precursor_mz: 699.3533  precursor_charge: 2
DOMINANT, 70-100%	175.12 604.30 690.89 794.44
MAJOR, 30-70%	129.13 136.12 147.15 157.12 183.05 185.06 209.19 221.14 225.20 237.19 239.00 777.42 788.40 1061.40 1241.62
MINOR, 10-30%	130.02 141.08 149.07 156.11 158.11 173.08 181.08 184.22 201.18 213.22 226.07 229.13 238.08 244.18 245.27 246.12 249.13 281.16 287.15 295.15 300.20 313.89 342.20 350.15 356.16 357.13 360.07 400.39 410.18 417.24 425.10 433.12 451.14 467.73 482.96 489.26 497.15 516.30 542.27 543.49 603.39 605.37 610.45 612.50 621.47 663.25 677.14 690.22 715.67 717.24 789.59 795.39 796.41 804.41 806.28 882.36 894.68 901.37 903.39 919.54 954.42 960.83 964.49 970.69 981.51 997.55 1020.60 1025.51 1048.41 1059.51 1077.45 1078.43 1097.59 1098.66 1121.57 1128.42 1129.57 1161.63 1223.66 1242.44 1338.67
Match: RLFVYDC[+57.0215]APTR
Probability: 99%
PTMs: carbamidomethylation on C7
Calculated monoisotopic mass: 1396.6922 Da
Precursor error: -0.1 ppm
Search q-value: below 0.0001
Taxon: Mycolicibacterium smegmatis
Stretches of unproven order: Y5-D6, P9-T10
Fragment annotation: y5 (604.30); b6 (794.44); y1 (175.12); y1-H2O (157.12); a1 (129.13); Imm-Y (136.12); y10 (1241.62); b6-NH3 (777.42); y9 (1128.42); y8 (981.51); b8 (1025.51); b4 (516.30); y9 isotope (1129.57); b6 isotope (795.39); y3-NH3 (356.16); y5 isotope (605.37); y10++ (621.47); b7 (954.42); b3 (417.24); y10 isotope (1242.44); y7 (882.36); b10 (1223.66)

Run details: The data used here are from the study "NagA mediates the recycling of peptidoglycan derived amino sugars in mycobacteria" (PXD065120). Sample source (organism): Mycolicibacterium smegmatis. The sample: material: whole cells; medium: Middlebrook 7H9; time: mid-exponential phase (OD600 0.8); genotype: nagA deletion mutant. The proteins had been digested by trypsin. Measurements were performed with Orbitrap Fusion as the instrument. Fragment tolerance: 0.5 m/z.